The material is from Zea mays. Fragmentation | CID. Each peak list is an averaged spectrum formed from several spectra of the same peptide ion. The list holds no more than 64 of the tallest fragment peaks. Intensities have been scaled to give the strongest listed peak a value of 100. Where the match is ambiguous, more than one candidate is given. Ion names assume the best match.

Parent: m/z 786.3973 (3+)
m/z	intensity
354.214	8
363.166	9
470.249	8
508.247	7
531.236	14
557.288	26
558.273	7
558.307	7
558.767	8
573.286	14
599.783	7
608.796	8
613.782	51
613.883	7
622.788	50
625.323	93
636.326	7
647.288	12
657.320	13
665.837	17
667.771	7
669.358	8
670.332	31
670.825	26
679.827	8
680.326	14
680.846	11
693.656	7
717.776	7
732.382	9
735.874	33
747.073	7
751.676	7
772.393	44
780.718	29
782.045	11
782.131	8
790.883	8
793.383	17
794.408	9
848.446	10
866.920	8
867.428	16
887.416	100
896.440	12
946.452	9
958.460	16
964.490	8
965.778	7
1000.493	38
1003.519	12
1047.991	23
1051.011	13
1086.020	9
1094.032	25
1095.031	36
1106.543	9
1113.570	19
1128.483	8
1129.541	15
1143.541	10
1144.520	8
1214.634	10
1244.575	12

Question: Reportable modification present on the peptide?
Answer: No modifications to list.

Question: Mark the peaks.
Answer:
* 354.214 = y3
* 625.323 = y6
* 772.393 = y7
* 887.416 = y8
* 1000.493 = y9
* 1113.570 = y10
* 557.288 = y10++
* 1214.634 = y11
* 964.490 = y17++
* 1094.032 = y20++
* 1129.541 = y21++
* 531.236 = b6
* 1143.541 = b11
* 1244.575 = b12
* 622.788 = b12++
* 735.874 = b14++
* 793.383 = b15++
* 866.920 = b16++
* 613.782 = b12-H2O++
* 670.332 = b13-H2O++
* 670.825 = b13-NH3++
* 780.718 = precursor-NH3+++

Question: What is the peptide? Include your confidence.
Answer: VASGDTKPNSWTLLDFGDVVVH (very high, 99%)

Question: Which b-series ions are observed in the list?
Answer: b6, b11, b12, b14, b15 and b16.